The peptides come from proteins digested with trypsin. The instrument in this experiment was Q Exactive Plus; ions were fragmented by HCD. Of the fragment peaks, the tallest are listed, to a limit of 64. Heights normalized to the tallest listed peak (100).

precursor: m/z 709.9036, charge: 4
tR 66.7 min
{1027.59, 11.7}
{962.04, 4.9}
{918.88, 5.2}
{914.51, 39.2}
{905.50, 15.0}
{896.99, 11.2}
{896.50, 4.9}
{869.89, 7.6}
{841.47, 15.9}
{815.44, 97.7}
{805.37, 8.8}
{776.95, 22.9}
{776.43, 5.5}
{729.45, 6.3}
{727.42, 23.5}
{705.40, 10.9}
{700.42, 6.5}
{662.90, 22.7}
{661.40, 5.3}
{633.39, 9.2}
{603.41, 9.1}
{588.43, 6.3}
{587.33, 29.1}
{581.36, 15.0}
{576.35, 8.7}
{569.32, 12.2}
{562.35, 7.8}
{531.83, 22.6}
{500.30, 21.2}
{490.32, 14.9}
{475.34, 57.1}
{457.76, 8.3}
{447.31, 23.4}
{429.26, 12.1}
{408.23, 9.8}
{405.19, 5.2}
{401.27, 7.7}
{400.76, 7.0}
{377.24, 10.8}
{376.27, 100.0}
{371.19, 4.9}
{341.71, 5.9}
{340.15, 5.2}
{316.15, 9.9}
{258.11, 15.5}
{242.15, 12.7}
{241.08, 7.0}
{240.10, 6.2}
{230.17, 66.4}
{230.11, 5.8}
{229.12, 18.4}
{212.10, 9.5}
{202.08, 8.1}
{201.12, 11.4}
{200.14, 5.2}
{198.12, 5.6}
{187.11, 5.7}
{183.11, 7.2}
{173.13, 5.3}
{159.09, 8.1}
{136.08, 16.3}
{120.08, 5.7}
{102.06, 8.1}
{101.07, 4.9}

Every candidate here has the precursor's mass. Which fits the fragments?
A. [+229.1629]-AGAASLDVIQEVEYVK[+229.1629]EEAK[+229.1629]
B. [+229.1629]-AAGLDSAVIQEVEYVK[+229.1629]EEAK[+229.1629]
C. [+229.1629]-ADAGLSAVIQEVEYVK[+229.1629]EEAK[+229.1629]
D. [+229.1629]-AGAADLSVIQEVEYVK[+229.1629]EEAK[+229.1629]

Option A, [+229.1629]-AGAASLDVIQEVEYVK[+229.1629]EEAK[+229.1629].

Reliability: 0.99
Peaks accounted for: imm(Q) (101.07), imm(E) (102.06), imm(Y) (136.08), SL-CO internal (173.13), SL-H2O internal (183.11), SL internal (201.12), AAS-H2O internal (212.10), LD internal (229.12), AAS internal (230.11), intact tag (230.17), QE-H2O internal (240.10), IQ internal (242.15), QE internal (258.11), SLD internal (316.15), IQE internal (371.19), y1 (376.27), a3 (401.27), b3 (429.26), y2 (447.31), b4 (500.30), y5^2+ (531.83), b5-H2O (569.32), y3 (576.35), y6^2+ (581.36), b5 (587.33), y7^2+ (662.90), b6 (700.42), y4 (705.40), y8^2+ (727.42), y9^2+ (776.95), b7 (815.44), y10^2+ (841.47), b8-H2O (896.50), y11-NH3^2+ (896.99), y11^2+ (905.50), b8 (914.51), y12^2+ (962.04), b9 (1027.59)